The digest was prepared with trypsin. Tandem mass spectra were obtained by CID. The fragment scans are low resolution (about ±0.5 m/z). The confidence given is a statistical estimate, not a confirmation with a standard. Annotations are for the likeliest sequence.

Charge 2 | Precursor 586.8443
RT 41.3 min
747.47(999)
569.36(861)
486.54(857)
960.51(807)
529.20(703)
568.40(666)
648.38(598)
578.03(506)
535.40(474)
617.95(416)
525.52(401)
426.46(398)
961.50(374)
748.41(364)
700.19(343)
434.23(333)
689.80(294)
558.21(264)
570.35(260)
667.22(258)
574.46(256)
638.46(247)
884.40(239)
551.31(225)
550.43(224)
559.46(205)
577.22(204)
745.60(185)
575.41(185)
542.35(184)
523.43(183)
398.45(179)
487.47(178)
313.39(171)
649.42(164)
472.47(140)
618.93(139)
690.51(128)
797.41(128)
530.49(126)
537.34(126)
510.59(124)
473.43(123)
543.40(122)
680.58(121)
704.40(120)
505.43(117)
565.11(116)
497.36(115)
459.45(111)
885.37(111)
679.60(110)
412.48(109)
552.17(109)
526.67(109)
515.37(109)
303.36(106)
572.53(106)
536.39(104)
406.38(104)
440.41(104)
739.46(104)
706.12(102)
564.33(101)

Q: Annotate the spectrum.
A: 303.36 = y(2), 434.23 = y(3), 535.40 = y(4), 648.38 = y(5), 747.47 = y(6), 960.51 = y(9), 537.34 = y(10)^2, 525.52 = b(6), 638.46 = b(7), 739.46 = b(8), 578.03 = precursor-H2O^2, 526.67 = b(6) isotope, 536.39 = y(4) isotope, 649.42 = y(5) isotope, 748.41 = y(6) isotope, 961.50 = y(9) isotope

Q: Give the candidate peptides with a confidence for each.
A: VIGGVVITMQR, firm, 99%